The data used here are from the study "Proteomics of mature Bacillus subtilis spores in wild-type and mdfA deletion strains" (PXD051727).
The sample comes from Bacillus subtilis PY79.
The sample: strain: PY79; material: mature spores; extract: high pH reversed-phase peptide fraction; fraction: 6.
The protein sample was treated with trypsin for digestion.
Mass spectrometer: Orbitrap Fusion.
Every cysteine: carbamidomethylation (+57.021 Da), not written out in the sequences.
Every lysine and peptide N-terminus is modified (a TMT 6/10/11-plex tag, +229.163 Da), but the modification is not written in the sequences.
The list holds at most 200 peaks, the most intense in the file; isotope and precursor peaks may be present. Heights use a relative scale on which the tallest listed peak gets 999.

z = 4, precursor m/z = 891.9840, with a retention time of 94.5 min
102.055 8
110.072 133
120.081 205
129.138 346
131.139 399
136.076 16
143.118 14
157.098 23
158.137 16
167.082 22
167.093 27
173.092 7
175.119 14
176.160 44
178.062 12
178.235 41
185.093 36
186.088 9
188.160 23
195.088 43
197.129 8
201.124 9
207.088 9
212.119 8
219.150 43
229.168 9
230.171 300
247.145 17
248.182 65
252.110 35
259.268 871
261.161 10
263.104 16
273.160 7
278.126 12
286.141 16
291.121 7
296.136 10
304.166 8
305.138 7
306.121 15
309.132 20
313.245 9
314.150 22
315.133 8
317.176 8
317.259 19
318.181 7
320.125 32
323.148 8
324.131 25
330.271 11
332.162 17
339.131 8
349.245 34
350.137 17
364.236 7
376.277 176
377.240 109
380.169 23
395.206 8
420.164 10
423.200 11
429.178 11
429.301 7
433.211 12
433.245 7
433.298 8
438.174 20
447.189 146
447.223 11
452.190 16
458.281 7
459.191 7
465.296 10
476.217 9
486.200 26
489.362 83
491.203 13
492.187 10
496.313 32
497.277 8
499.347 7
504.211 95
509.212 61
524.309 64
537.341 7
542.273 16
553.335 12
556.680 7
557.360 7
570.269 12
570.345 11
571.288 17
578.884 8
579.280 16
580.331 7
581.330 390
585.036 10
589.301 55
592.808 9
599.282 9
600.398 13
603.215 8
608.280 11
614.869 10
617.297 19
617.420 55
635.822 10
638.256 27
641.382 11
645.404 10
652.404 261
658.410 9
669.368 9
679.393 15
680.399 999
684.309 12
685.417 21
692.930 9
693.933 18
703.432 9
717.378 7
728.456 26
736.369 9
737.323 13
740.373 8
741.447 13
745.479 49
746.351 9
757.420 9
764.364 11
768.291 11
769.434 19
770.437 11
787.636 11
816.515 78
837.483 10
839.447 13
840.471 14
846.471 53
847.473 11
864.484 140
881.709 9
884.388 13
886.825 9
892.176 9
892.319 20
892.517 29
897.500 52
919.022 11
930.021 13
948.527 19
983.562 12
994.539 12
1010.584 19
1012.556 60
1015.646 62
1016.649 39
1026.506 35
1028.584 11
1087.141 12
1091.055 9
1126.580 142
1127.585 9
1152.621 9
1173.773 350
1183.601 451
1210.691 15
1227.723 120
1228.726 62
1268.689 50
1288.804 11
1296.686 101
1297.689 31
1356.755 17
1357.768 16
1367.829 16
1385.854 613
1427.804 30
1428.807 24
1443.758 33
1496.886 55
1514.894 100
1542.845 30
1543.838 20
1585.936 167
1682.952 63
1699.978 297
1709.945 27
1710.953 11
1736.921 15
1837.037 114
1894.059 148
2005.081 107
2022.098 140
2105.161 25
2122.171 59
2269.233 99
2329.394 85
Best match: FFGVPSFDGIFVEGHNAEPDKAQQIK
Conf.: secure
Modified residues: only the fixed ones; Formula: C157[13C]12H253N36[15N]3O45; Precursor mass error: +1.3 ppm; Cleavages seen: 22 of 25; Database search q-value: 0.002; From protein: FMN-dependent NADH:quinone oxidoreductase 2 (azoR2, O32224); Species: Bacillus subtilis; Precursor neutral mass: 3563.907 Da; Termini: one end was not made by the enzyme; Residues the ladder does not order: P5-S6, F7-D8, V12-E13
Marked peaks:
y(1): 376.277
y(2): 489.362
y(3): 617.420
y(4): 745.479
y(5): 816.515
y(6): 1173.773
y(7): 1288.804
y(8): 1385.854
y(9): 1514.894
y(10): 1585.936
y(11): 1699.978
y(12): 1837.037
y(12)^2: 919.022
y(13): 1894.059
y(15): 2122.171
y(16): 2269.233
b(1): 377.240
b(2): 524.309
b(3): 581.330
b(4): 680.399
b(6): 864.484
b(8): 1126.580
b(9): 1183.601
b(10): 1296.686
b(11): 1443.758
y(3)-17: 600.398
y(4)-17: 728.456
y(9)-18: 1496.886
y(11)-17: 1682.952
y(14)-18: 2005.081
y(15)-17: 2105.161
y(19)-18^2: 1268.689
b(6)-18: 846.471
a(1): 349.245
a(2): 496.313
a(3): 553.335
a(4): 652.404
internal GV: 157.098
internal PS-18: 167.082
internal GH-28: 167.093
internal PS: 185.093
internal NA: 186.088
internal GH: 195.088
internal VP: 197.129
internal FV-28: 219.150
internal FV: 247.145
internal HN: 252.110
internal IF: 261.161
internal FD: 263.104
internal DGI: 286.141
internal FGV: 304.166
internal EGH-18: 306.121
internal GHN: 309.132
internal PSF-18: 314.150
internal NAE: 315.133
internal GIF: 318.181
internal FDG: 320.125
internal HNA: 323.148
internal EGH: 324.131
internal PSF: 332.162
internal SFD: 350.137
internal GHNA: 380.169
internal VEGH: 423.200
internal KA: 429.301
internal FDGI: 433.211
internal EGHN: 438.174
internal PSFD: 447.189
internal HNAE: 452.190
internal PSFDG: 504.211
internal KAQ: 557.360
internal PDK: 570.345
internal PSFDGI: 617.297
internal PDKA: 641.382
internal KAQQ: 685.417
internal PDKAQQ: 897.500
imm E: 102.055
imm H: 110.072
imm F: 120.081
intact tag: 230.171
reporter ion: 129.138
reporter ion: 131.139
b(6)-18 isotope: 847.473
b(8) isotope: 1127.585
b(10) isotope: 1297.689